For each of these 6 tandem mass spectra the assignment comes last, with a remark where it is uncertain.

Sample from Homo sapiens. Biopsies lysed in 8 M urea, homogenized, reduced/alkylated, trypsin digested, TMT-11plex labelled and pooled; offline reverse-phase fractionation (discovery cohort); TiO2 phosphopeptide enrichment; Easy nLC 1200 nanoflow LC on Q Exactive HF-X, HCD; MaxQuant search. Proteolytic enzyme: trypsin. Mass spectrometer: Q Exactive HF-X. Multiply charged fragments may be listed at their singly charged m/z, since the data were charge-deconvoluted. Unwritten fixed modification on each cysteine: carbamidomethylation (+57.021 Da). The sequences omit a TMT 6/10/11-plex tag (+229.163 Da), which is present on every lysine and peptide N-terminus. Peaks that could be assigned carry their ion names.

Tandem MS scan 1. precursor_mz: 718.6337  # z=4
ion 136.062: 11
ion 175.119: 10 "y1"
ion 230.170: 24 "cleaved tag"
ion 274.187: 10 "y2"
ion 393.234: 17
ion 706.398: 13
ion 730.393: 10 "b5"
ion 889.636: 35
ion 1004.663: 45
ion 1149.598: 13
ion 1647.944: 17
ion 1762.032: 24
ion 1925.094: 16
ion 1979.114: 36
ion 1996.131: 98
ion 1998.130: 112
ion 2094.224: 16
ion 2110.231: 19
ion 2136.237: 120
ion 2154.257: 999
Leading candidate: ATAEQISSQTGNKVHAIQCDVR (60%)

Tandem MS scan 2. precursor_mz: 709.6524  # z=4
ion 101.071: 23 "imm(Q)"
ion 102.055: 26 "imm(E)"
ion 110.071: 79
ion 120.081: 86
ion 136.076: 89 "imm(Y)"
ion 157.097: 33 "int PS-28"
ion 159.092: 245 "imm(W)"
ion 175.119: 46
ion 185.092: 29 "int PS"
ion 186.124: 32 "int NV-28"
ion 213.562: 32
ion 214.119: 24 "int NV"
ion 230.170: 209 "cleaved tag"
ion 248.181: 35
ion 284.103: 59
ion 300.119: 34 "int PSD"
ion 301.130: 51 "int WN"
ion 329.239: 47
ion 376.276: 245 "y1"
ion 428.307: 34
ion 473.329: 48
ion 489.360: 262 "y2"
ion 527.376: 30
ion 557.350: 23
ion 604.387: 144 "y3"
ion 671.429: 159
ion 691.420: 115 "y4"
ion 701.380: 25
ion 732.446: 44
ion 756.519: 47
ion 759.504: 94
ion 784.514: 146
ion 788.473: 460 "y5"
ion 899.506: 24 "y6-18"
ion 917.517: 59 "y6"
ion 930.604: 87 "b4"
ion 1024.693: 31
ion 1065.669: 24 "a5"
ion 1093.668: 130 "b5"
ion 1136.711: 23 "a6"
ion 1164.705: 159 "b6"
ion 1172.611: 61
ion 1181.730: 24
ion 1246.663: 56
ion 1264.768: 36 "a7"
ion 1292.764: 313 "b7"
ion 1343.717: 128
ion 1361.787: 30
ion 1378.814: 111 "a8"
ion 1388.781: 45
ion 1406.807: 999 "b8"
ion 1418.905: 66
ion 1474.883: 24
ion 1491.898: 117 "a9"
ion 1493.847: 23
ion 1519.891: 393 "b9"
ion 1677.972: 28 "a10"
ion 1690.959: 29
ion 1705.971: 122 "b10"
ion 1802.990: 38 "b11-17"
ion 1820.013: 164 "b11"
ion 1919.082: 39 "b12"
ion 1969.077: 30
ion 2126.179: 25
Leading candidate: TIKEYAQNIWNVEPSDLK (99%)
Chemical formula: C121[13C]12H210N27[15N]3O37 | Mass error: +0.6 ppm | Bonds covered: 14 of 17

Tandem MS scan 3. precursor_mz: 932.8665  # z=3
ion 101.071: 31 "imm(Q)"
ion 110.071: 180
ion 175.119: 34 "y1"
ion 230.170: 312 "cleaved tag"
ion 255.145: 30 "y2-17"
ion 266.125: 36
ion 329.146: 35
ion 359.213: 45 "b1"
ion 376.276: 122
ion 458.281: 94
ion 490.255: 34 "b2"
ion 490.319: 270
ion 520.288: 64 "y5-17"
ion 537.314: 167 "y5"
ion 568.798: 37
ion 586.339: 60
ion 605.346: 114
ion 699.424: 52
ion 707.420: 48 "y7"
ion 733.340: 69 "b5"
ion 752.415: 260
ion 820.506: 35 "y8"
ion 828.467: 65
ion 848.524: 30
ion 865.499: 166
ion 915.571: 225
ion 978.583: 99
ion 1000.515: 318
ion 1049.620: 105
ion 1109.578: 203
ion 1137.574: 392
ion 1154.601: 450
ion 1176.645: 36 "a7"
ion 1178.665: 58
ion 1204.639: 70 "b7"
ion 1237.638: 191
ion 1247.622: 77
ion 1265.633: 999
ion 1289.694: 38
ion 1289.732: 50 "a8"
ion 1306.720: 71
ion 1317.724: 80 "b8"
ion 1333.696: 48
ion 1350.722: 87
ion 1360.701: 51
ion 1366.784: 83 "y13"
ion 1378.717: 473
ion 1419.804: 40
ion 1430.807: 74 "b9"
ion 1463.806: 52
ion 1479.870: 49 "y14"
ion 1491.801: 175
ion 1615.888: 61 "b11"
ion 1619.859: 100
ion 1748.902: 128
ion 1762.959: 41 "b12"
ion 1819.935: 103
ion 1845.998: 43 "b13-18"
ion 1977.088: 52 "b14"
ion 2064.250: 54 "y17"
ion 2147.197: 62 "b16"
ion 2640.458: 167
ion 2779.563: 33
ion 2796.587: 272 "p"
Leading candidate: EMAGDNKLLGQFTLIGIPPAPR (90%)
Chemical formula: C121[13C]8H212N30[15N]2O34S | Mass error: +0.1 ppm | Bonds covered: 13 of 21

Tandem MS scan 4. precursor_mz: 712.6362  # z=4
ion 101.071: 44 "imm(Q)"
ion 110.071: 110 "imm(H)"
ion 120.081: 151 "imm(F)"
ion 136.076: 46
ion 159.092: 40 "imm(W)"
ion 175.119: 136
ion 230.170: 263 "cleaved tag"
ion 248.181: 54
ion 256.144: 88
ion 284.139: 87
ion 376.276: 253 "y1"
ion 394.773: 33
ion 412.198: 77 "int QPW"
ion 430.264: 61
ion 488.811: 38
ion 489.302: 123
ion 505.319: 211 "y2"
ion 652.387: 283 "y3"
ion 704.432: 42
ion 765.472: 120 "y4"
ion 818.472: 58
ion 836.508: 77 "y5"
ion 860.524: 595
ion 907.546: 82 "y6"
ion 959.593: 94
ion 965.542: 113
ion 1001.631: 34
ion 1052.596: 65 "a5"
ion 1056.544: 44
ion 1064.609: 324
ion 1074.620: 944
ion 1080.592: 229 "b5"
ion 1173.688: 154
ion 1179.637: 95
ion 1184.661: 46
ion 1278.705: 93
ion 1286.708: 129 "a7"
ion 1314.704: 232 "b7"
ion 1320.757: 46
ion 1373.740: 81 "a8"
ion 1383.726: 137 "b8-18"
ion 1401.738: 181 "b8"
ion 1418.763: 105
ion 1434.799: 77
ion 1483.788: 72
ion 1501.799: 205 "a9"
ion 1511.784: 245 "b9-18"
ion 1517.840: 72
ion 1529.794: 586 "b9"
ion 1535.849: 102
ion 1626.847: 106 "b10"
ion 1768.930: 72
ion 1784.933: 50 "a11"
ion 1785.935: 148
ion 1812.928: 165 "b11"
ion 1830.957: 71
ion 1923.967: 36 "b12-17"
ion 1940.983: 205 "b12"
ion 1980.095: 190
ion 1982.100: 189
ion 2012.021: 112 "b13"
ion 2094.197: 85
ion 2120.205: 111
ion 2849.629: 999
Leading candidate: GFECKPHSQPWQAALFEK (99%)
Chemical formula: C123[13C]12H202N29[15N]3O33S | Mass error: +0.4 ppm | Bonds covered: 12 of 17

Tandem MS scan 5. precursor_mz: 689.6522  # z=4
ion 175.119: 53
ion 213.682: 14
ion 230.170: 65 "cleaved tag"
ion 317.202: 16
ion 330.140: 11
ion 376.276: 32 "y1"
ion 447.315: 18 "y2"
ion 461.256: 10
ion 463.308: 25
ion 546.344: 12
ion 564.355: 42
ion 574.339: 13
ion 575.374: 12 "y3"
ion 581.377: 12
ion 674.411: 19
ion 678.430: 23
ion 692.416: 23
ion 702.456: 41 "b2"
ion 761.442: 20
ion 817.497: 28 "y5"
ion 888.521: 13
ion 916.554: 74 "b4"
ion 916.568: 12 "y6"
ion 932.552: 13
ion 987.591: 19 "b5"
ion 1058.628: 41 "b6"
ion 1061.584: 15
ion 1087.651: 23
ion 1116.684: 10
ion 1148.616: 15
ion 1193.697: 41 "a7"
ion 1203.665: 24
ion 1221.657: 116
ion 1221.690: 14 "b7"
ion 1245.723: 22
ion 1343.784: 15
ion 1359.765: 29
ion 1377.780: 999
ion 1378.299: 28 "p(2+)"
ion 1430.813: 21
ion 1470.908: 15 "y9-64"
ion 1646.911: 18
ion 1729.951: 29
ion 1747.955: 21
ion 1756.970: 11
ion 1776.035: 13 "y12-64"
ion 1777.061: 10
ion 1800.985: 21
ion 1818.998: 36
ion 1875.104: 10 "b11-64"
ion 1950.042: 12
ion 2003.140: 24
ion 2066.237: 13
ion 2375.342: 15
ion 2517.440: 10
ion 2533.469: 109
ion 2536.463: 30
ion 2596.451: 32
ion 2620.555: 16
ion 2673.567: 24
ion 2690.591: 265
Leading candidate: KDVDAAYM[+15.9949]NKVELQAK (90%)
Chemical formula: C111[13C]16H211N25[15N]4O35S | Mass error: +1.3 ppm | Bonds covered: 10 of 15

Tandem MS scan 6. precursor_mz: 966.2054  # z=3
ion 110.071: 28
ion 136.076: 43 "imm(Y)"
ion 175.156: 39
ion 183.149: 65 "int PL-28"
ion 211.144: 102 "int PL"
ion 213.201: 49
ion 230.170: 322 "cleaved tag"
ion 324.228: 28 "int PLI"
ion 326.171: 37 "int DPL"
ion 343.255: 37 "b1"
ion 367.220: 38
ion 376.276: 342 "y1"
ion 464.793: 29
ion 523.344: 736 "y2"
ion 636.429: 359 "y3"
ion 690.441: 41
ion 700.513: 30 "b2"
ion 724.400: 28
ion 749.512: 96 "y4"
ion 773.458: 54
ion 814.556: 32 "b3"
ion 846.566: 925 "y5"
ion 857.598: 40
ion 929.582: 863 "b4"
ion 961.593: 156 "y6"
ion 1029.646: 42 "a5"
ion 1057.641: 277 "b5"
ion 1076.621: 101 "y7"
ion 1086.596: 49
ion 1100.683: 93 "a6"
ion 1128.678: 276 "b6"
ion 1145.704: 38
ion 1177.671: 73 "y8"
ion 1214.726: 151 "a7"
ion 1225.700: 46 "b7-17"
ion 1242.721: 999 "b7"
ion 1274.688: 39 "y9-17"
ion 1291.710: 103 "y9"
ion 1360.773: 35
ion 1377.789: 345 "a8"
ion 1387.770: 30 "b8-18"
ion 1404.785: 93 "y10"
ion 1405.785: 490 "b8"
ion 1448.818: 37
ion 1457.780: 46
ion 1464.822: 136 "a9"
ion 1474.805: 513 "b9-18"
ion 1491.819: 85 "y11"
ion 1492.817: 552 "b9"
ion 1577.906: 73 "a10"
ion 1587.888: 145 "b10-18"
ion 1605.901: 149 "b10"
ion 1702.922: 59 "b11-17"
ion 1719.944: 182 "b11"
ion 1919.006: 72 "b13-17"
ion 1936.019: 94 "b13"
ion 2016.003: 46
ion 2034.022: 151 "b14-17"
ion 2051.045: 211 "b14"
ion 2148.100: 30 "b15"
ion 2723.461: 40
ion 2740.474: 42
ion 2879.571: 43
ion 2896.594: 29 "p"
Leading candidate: LKNDQANYSLNTDDPLIFK (99%)
Chemical formula: C122[13C]12H213N28[15N]3O39 | Mass error: -0.2 ppm | Bonds covered: 18 of 18